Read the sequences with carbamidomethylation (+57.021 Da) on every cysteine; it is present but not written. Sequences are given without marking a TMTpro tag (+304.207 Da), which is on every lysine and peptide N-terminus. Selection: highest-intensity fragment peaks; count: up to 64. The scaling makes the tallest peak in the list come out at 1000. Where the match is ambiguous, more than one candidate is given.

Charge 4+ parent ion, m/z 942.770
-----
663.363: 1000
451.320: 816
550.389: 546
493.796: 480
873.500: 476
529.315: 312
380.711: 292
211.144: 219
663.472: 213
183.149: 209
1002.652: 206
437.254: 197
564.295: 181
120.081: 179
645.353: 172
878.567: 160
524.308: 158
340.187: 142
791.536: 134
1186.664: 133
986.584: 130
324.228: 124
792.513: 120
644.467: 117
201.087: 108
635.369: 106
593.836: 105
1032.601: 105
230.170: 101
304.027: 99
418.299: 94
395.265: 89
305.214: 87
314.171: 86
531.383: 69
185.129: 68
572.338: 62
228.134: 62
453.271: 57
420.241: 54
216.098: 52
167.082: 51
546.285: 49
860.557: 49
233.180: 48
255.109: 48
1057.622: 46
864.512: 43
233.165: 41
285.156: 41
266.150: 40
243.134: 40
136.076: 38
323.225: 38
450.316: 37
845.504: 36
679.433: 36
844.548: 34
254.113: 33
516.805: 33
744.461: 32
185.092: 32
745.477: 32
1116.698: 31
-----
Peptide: DGSVPLLAEIFAGGCAGGSQVIFTNPLEIVK, fairly high, 90%
Formula: C158[13C]14H277N37[15N]4O50S; Monoisotopic mass: 3767.0465 Da; Intensity explained: 66%; Cleavages seen: 13 of 30; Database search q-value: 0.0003; Species: Rattus norvegicus; Order not shown by the fragments: G2-S3, P5-L6, I10-T24, P26-L27
Assigned peaks: 120.081 Imm-F, 183.149 PL-CO internal, 185.129 LA internal, 201.087 AE internal, 211.144 PL internal, 216.098 SQ internal, 228.134 QV internal, 243.134 EI internal, 305.214 whole tag, 314.171 LAE internal, 324.228 PLL internal, 340.187 PLE internal, 395.265 PLLA internal, 420.241 b1, 451.320 y1, 453.271 PLEI internal, 524.308 PLLAE internal, 546.285 b3-H2O, 550.389 y2, 564.295 b3, 635.369 a4, 645.353 b4-H2O, 663.363 b4, 663.472 y3, 792.513 y4, 845.504 a6, 873.500 b6, 986.584 b7, 1002.652 y6, 1057.622 b8, 1116.698 y7, 1186.664 b9

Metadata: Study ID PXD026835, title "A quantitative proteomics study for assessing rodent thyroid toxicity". Organism(s): Rattus norvegicus. Experimental condition: strain: Wistar (RjHan:WI), male; material: liver; fraction: 1. Proteins were cut into peptides with trypsin. Precursors were fragmented using HCD; instrument: Q Exactive HF.